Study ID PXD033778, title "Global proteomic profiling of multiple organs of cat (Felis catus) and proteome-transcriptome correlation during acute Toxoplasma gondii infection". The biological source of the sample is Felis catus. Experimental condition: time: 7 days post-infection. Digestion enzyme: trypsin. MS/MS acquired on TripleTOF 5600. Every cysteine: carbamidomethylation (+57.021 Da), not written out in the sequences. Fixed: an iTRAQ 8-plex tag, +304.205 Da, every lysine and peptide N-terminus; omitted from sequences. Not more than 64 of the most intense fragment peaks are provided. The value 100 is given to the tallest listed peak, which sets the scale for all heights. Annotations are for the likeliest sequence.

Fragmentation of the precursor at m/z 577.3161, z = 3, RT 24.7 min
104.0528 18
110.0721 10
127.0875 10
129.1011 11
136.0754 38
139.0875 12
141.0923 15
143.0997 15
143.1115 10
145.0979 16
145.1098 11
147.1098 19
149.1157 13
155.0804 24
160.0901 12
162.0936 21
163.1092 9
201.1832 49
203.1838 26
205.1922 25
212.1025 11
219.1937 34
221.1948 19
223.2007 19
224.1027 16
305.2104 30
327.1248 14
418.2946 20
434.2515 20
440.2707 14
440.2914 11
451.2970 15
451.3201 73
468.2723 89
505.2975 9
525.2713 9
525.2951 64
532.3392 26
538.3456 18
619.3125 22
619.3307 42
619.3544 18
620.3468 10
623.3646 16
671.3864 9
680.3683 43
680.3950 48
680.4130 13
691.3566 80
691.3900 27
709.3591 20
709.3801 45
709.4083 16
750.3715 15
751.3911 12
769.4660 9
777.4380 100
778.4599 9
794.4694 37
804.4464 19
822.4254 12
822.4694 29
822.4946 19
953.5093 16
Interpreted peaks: 451.3201 (y1 +K); 623.3646 (y3 +GD); 680.3950 (y4 +G); 777.4380 (y5 +P); 468.2723 (b1 +Y); 525.2951 (b2 +G); 709.3801 (b4 +PS); 822.4694 (b5 +L); 953.5093 (b6 +M); 804.4464 (b5-H2O); 794.4694 (a5); 212.1025 (PGG internal); 104.0528 (immonium M); 136.0754 (immonium Y); 305.2104 (tag ion)
Suggested sequence: YGPSLMPGGDK
Probability: 99%
Modifications: only the fixed ones
Elemental formula: C63[13C]14H124N18[15N]2O22S
Calculated mass: 1728.9330 Da
Error: -3.8 ppm
Explained intensity: 40%
From protein: 6-phosphogluconate dehydrogenase, decarboxylating (PGD, A0ABI8A0Y7)
Position in protein: 137-147
Precursor neutral mass: 1728.926 Da
Order taken from the database: P3-S4, G9-D10